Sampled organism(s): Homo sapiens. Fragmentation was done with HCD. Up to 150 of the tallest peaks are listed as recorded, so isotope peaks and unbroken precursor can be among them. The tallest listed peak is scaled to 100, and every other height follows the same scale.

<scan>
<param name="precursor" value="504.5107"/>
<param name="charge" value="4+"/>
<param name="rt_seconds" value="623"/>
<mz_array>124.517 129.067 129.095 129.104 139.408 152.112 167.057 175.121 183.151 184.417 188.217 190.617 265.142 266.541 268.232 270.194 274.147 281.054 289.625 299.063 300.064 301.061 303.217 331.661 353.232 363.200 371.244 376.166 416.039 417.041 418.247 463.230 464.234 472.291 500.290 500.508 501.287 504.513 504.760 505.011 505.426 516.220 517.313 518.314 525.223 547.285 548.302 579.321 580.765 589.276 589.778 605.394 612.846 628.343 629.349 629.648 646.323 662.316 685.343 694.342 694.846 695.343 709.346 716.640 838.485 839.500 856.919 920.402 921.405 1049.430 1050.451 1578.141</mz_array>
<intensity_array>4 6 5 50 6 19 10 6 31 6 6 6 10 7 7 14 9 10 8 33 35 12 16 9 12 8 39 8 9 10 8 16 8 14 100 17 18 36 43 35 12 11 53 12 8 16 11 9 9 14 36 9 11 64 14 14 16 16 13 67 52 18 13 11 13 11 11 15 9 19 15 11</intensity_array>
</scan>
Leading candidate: RITEQPLKEEEDEDRK
Confidence: 99%
Next best: none close
Error: +8.4 ppm | Explained intensity: 62% | Cleavages seen: 13 of 15 | From protein: Ermin (ERMN, Q8TAM6) | Measured neutral mass: 2014.014 Da | Order taken from the database: R1-I2, R15-K16
Peaks accounted for: 303.22 is y2, 152.11 is y2²⁺, 418.25 is y3, 547.29 is y4, 274.15 is y4²⁺, 662.32 is y5, 331.66 is y5²⁺, 920.40 is y7, 1049.43 is y8, 525.22 is y8²⁺, 589.28 is y9²⁺, 694.34 is y11²⁺, 463.23 is y11³⁺, 270.19 is b2, 371.24 is b3, 500.29 is b4, 628.34 is b5, 363.20 is b6²⁺, 838.49 is b7, 612.85 is b10²⁺, 856.92 is b14²⁺, 129.10 is y1-H2O, 265.14 is y4-H2O²⁺, 516.22 is y8-H2O²⁺, 580.77 is y9-NH3²⁺, 685.34 is y11-H2O²⁺, 353.23 is b3-H2O, 472.29 is a4, 504.51 is prec⁴⁺, 504.76 is prec⁴⁺ iso1, 505.01 is prec⁴⁺ iso2, 629.35 is b5 iso1, 694.85 is y11²⁺ iso1, 695.34 is y11²⁺ iso2, 921.41 is y7 iso1